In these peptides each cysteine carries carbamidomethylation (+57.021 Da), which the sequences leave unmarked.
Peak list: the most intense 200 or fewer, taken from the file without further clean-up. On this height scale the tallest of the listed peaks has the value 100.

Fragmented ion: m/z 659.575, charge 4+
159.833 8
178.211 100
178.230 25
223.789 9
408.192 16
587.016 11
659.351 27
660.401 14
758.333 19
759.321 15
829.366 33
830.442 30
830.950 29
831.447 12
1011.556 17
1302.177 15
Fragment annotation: 1011.556 = y8, 830.442 = y13++, 758.333 = b6, 829.366 = b7 +A, 408.192 = internal PYF, 830.950 = y13++ iso1, 831.447 = y13++ iso2
Top hit: HNIMDFAM(+15.99)PYFIQVMKEYLTK (prob. 60%)
Measured neutral mass: 2634.271 Da

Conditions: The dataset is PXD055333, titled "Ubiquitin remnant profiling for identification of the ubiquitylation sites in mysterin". The sample was prepared from Homo sapiens. The sample: strain: HEK293T; material: cells; genotype: mysterin RING finger and RZ finger mutant (H4014N/H4509A) overexpression; extract: K-ε-GG ubiquitin remnant peptide enrichment. For digestion, trypsin was used. Fragmentation: HCD; instrument: Orbitrap Fusion Lumos.